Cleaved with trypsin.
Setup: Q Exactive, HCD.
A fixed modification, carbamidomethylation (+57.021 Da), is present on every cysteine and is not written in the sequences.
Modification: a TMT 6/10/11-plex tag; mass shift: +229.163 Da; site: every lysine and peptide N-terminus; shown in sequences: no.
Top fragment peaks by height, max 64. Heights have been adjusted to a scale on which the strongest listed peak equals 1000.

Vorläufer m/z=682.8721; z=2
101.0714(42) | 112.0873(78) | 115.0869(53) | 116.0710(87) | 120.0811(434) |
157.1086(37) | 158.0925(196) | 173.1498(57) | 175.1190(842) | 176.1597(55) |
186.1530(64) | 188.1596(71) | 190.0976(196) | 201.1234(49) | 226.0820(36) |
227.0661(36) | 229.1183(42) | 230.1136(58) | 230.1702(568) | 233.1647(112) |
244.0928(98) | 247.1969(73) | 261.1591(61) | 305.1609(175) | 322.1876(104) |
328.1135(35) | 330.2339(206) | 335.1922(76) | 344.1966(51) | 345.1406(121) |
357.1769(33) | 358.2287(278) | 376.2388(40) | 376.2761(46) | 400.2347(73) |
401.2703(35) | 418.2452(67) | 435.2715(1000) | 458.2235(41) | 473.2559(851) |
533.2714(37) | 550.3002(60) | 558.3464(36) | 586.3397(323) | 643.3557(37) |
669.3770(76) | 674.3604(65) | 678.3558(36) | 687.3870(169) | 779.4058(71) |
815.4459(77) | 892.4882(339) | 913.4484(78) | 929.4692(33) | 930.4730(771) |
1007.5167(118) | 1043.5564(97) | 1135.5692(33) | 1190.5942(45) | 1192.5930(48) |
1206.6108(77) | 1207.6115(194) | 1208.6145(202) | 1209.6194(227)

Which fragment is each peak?
Q immonium 101.0714; R-17 immonium 112.0873; F immonium 120.0811; y1-18 157.1086; y1-17 158.0925; y1 175.1190; internal N(deam)L-28 201.1234; internal N(deam)L 229.1183; internal TQ 230.1136; tag ion 230.1702; internal LF-28 233.1647; internal QD 244.0928; internal LF 261.1591; y2-17 305.1609; y2 322.1876; a1 330.2339; internal TQD 345.1406; internal QDL 357.1769; b1 358.2287; y3-17 418.2452; y3 435.2715; internal N(deam)LTQ 458.2235; b2 473.2559; y4-17 533.2714; y4 550.3002; a3 558.3464; b3 586.3397; b4-18 669.3770; prec-17(2+) 674.3604; y5 678.3558; b4 687.3870; y6 779.4058; b5 815.4459; y7 892.4882; b6-17 913.4484; b6 930.4730; y8 1007.5167; b7 1043.5564

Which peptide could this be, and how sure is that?
QN(deam)LTQDLFR [confident, 99%]

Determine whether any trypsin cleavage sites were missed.
No missed cleavages.

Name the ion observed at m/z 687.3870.
The peak at m/z 687.3870 is b4: the first 4 residues (QNLT), charge 1+.

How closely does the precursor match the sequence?
-0.2 ppm, based on a calculated m/z of 682.8722.

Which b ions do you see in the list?
b1, b2, b3, b4, b5, b6 and b7.